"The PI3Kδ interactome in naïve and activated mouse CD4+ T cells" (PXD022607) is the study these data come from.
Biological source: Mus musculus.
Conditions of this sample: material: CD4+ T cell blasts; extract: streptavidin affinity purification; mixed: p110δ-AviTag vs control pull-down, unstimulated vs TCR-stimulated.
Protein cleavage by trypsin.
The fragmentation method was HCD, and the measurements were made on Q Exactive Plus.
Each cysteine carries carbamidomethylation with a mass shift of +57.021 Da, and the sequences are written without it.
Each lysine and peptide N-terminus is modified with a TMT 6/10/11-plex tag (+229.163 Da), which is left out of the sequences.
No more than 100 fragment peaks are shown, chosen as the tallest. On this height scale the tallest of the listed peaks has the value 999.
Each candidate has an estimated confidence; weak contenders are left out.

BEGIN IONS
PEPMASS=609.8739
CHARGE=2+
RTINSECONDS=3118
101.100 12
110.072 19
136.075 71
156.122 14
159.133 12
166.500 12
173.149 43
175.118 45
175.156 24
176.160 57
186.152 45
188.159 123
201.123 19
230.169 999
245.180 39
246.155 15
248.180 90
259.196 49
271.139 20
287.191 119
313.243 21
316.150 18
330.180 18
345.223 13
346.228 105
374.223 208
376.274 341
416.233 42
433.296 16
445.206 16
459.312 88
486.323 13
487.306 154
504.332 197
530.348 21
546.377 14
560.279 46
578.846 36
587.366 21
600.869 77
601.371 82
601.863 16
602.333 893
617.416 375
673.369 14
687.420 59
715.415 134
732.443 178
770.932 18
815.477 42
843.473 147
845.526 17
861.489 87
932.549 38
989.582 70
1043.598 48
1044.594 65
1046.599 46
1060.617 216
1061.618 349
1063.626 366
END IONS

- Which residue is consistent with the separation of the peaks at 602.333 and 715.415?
  Gap of 113.082 observed, consistent with residue mass 113.084 for leucine or isoleucine (L/I).

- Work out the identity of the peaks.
  y1+ 376.274
y2+ 504.332
y3+ 617.416
y4+ 732.443
y5+ 845.526
b1+ 287.191
b2+ 374.223
b3+ 487.306
b4+ 602.333
b5+ 715.415
b6+ 843.473
y2-H2O+ 486.323
a1+ 259.196
a2+ 346.228
a3+ 459.312
a5+ 687.420
a6+ 815.477
p-H2O++ 600.869
int SL 201.123
int SLD 316.150
cleaved tag 230.169
p-H2O++ 13C 601.371

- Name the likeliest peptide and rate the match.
  GSLDLQK (0.99)